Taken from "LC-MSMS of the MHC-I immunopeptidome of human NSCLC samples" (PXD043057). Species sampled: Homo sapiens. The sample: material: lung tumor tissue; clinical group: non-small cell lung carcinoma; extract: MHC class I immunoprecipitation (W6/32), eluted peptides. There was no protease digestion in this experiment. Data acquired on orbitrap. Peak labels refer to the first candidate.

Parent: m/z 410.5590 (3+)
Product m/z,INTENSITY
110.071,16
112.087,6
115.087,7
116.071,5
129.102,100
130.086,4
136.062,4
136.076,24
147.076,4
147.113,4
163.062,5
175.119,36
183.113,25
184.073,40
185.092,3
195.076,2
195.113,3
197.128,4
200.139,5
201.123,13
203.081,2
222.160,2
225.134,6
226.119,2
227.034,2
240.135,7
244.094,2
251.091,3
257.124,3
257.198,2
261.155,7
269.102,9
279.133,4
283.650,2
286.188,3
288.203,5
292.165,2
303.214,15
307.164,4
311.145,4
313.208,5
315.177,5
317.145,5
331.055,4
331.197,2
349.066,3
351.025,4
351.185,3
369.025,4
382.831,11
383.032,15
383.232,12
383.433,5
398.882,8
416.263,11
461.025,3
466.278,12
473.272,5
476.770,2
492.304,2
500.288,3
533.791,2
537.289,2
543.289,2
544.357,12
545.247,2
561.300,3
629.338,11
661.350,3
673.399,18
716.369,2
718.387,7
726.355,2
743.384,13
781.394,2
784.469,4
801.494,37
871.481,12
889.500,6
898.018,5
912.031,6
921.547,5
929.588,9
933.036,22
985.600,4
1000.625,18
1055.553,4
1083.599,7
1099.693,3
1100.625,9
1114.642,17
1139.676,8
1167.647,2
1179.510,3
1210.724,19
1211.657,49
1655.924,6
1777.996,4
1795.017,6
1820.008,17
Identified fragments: y1 +R 175.119, y2 +K 303.214, y3 +Y 466.278, y4 +Y 629.338, y4++ 315.177, y5 +N 743.384, y6 +K 871.481, y7++ +K 500.288, y8 +T 1100.625, b8 1055.553, y2-NH3 286.188, y5-NH3 726.355, y8-NH3 1083.599, b5-H2O++ 292.165, a3 331.197, imm(R-NH3) 112.087, imm(Y) 136.076
Interpretation: ETKKNYYKR
ID confidence: 99%
Modified residues: none
Formula: C55H88N16O16
Precursor mass error: -1.0 ppm
Share of listed intensity explained: 19%
Backbone bonds with an ion: 8 of 8
Measured neutral mass: 1228.655 Da
Order not shown by the fragments: none